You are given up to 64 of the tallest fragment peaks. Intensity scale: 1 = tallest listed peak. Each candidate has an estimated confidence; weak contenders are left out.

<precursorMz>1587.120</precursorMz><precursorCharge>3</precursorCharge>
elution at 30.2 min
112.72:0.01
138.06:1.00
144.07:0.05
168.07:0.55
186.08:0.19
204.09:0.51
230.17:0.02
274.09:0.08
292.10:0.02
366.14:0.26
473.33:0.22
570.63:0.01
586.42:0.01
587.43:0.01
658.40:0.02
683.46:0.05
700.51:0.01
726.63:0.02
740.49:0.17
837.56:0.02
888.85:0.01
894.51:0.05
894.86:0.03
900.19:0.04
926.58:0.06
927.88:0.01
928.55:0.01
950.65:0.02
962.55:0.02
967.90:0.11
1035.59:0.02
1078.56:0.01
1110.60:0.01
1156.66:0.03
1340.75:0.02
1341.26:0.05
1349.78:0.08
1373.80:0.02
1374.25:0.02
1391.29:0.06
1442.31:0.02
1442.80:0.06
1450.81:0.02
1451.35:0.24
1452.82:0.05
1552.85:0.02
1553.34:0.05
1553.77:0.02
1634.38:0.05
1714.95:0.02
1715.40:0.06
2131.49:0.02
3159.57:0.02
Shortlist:
1. (tmt)-K(tmt)LHINHNNLTESVGPLPK(tmt) plus an N-glycan near 2061 Da; its composition is open [strong]
Measured neutral mass: 4758.338 Da
Annotation: 138.06 HexNAc fragment | 144.07 HexNAc fragment | 168.07 HexNAc-2H2O | 186.08 HexNAc-H2O | 204.09 HexNAc | 230.17 intact tag | 366.14 HexHexNAc | 473.33 y2 | 586.42 y3 | 587.43 b1 | 658.40 b7^2+ | 683.46 y4 | 700.51 b2 | 740.49 y5 | 837.56 b3 | 900.19 Y0^3+ | 926.58 y7 | 950.65 b4 | 967.90 Y1^3+ | 1035.59 Y2^3+ | 1156.66 y9 | 1349.78 Y0^2+ | 1451.35 Y1^2+ | 1552.85 Y2^2+ | 1714.95 Y4^2+

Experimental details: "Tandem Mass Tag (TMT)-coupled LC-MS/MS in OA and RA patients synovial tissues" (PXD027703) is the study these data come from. The sample comes from Homo sapiens. Quantitative proteomics comparing synovial tissue from rheumatoid arthritis and osteoarthritis patients undergoing joint replacement. Patient samples were pooled into three groups per disease, TMT-labelled, combined into one multiplex and fractionated by high pH reversed phase; each run is one fraction of the mixed sample. Protease used: trypsin. The mass spectrometer used was Q Exactive, with HCD as the fragmentation method.